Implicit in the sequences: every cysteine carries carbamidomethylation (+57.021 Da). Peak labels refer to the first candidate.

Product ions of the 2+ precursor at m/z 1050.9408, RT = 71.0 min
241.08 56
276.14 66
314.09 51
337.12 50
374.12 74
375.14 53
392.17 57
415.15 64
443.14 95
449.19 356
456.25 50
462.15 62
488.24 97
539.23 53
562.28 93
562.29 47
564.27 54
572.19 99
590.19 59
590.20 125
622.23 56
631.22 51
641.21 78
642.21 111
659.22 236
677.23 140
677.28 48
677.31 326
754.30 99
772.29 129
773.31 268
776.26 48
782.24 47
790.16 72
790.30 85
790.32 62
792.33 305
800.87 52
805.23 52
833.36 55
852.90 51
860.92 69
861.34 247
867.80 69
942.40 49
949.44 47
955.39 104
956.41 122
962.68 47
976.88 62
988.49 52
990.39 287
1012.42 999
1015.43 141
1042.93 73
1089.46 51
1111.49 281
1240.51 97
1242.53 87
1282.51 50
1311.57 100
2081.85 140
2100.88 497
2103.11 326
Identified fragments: y(3) +GCR (392.17), y(4) +G (449.19), y(5) +I (562.28), y(6) +D (677.31), y(7) +D (792.33), y(8) +Y (955.39), y(9) +G (1012.42), y(10) +V (1111.49), y(11) +E (1240.51), y(12) +A (1311.57), b(3) +EDE (374.12), b(5) +ES (590.19), b(6) +S (677.23), b(7) +L (790.32), b(8) +A (861.34), b(9) +E (990.39), b(10) +V (1089.46), y(3)-NH3 (375.14), b(5)-H2O (572.19), b(6)-H2O (659.22), b(7)-H2O (772.29), parent (2100.88)
Peptide matches:
  EDEESSLAEVGYDDIGGCR	98%
PTMs: only the fixed ones
Calculated mass: 2099.8590 Da
Mass error: +3.8 ppm
Share of listed intensity explained: 58%
Bonds covered: 13 of 18
Measured neutral mass: 2099.867 Da
Order not shown by the fragments: E1-E3, E4-S5, G17-R19

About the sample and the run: The specimen is from Schizosaccharomyces pombe 927. Recorded for this sample: material: mitochondria; extract: anti-cMyc immunoprecipitate. The peptides result from digestion with trypsin. Instrument of acquisition: timsTOF Pro.